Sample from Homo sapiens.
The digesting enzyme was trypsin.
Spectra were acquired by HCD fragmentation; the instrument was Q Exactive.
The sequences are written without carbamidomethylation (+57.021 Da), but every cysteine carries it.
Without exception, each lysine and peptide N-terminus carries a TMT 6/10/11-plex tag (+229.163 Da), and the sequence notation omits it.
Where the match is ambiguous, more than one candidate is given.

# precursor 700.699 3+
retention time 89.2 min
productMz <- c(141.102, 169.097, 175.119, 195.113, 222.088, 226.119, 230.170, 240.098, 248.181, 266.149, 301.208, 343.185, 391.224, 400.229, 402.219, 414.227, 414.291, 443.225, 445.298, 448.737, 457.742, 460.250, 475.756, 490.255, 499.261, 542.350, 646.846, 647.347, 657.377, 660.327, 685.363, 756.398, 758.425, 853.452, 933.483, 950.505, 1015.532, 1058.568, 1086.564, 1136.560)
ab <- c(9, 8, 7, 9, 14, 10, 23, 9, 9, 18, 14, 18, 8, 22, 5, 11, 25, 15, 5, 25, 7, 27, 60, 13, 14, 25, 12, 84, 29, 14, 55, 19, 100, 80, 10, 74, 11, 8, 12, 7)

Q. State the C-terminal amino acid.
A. Residue: arginine (R).

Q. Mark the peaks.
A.
141.10 → int(AP-CO)
169.10 → int(AP)
175.12 → y(1)
195.11 → int(PP)
226.12 → int(PQ)
230.17 → tag ion
266.15 → int(APP)
301.21 → b(1)
343.19 → y(6) 2+
414.29 → b(2)
443.23 → y(4)-NH3
460.25 → y(4)
475.76 → y(9) 2+
542.35 → b(3)
657.38 → b(4)
685.36 → y(6)
756.40 → y(7)
853.45 → y(8)
933.48 → y(9)-NH3
950.51 → y(9)
1015.53 → b(8)-CH4SO
1086.56 → b(9)-CH4SO

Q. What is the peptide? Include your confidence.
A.
1. ALQDM[Oxidation]SSTAPPAPQPSTR - strong, 90%

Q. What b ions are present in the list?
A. b1, b2, b3 and b4.

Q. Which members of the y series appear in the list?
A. y1, y4, y6, y7, y8 and y9.